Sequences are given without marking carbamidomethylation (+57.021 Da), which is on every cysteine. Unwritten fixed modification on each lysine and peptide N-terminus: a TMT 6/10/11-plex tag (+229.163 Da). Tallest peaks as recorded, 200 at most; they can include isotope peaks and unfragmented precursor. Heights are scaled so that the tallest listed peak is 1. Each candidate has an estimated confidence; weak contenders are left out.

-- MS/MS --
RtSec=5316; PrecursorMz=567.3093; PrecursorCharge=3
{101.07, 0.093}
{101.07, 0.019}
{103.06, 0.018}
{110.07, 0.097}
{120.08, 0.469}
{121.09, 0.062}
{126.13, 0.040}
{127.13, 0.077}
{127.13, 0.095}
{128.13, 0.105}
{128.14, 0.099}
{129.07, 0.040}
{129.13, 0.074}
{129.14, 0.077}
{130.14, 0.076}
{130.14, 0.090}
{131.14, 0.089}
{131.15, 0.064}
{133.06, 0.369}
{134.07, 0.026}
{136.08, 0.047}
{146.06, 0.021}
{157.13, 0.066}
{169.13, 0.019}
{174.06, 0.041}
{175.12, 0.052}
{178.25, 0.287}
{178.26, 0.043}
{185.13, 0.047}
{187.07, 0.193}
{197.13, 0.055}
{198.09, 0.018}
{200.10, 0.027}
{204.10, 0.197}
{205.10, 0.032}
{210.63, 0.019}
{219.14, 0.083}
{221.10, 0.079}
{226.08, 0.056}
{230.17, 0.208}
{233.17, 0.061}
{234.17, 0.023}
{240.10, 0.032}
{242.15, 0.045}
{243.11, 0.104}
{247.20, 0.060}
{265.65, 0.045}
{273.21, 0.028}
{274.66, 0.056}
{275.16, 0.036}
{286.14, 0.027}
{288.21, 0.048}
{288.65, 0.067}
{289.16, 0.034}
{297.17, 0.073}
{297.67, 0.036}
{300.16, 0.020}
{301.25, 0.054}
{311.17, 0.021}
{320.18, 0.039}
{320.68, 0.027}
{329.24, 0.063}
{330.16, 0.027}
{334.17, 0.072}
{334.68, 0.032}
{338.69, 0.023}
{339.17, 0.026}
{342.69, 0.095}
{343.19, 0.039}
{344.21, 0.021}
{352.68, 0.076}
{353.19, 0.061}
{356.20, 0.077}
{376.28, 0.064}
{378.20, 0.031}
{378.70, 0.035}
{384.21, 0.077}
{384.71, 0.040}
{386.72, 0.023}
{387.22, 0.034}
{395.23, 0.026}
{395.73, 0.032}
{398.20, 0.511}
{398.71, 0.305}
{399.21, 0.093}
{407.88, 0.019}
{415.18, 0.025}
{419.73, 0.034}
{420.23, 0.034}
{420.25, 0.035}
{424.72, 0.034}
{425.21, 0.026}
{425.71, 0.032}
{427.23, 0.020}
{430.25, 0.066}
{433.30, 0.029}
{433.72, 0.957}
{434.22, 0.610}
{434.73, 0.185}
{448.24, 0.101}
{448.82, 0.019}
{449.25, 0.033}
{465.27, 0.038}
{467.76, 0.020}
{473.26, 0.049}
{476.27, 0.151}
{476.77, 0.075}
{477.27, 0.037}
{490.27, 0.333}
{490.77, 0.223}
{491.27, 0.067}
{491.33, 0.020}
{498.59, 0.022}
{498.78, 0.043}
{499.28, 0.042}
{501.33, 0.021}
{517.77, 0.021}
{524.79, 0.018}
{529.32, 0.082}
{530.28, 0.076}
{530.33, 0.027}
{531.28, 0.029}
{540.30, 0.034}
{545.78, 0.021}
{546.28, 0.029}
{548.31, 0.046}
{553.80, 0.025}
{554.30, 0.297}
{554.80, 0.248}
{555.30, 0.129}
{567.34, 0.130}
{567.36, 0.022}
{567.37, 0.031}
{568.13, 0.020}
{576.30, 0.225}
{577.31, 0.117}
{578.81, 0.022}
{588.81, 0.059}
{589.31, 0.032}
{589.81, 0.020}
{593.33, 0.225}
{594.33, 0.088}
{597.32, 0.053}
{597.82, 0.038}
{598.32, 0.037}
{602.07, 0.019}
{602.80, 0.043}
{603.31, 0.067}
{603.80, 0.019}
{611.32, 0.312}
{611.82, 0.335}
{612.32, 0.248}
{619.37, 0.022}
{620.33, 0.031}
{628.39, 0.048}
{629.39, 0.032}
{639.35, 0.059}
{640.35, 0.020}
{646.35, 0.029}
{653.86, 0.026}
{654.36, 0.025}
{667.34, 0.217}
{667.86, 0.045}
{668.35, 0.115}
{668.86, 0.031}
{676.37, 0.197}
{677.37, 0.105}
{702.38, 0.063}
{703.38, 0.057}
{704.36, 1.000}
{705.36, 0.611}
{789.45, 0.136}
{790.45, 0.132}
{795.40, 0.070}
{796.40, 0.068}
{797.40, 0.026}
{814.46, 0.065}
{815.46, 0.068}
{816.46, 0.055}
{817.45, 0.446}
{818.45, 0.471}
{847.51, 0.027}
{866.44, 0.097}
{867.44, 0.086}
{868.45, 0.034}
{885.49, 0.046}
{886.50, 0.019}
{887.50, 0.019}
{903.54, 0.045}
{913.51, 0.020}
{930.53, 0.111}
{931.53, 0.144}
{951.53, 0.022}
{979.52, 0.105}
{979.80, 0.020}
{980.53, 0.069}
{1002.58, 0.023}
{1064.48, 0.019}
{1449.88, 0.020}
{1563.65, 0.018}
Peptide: NEGHQAIQNIFIS
Confidence: 0.99
Molecular formula: C72[13C]4H119N20[15N]O23; Precursor mass error: +9.9 ppm; Protein match: Rubrerythrin (Dhaf_0382, B8G1S6); Protein positions: 35-47; Species: Desulfitobacterium hafniense; Observed mass: 1698.906 Da; Specificity: one end was not made by the enzyme; Residues the ladder does not order: I12-S13
Labelled peaks:
704.36,y6-NH3
433.72,b6++
705.36,y6-NH3 iso1
434.22,b6++ iso1
398.20,b5++
818.45,y7-NH3 iso1
120.08,imm. F
817.45,y7-NH3
611.82,b9++ iso1
490.27,b7++
611.32,b9++
398.71,b5++ iso1
554.30,b8++
554.80,b8++ iso1
612.32,b9++ iso2
576.30,y5-NH3
593.33,y5
490.77,b7++ iso1
667.34,b4
230.17,tag ion
187.07,EG internal
434.73,b6++ iso2
555.30,b8++ iso2
577.31,y5-NH3 iso1
979.52,b7
128.13,tag reporter
243.11,QN internal
128.14,tag reporter
110.07,imm. H
866.44,b6
127.13,tag reporter
101.07,imm. Q
399.21,b5++ iso2
130.14,tag reporter
131.14,tag reporter
594.33,y5 iso1
867.44,b6 iso1
219.14,y2
127.13,tag reporter
129.14,tag reporter
356.20,IQN internal
130.14,tag reporter
530.28,b3
129.13,tag reporter
334.17,b4++
795.40,b5
980.53,b7 iso1
796.40,b5 iso1
491.27,b7++ iso2
157.13,AI-CO internal
131.15,tag reporter
121.09,imm. F iso1
639.35,a4
473.26,b2
185.13,AI internal
667.86,b10++
242.15,IQ internal
602.80,b9-NH3++
126.13,tag reporter
868.45,b6 iso2
424.72,b6-H2O++
334.68,b4++ iso1
531.28,b3 iso1
200.10,QA internal
425.21,b6-NH3++
797.40,b5 iso2
951.53,a7
344.21,b1
545.78,b8-NH3++
640.35,a4 iso1
427.23,AIQN internal

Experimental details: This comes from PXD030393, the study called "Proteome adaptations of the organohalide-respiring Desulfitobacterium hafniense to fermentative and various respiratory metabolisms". Sample organism: Desulfitobacterium hafniense DCB-2. Recorded for this sample: strain: DCB-2; material: cells; extract: OFF-Gel peptide fraction; fraction: 04. Digested with trypsin. Instrument: Orbitrap Fusion Lumos (fragmentation by HCD).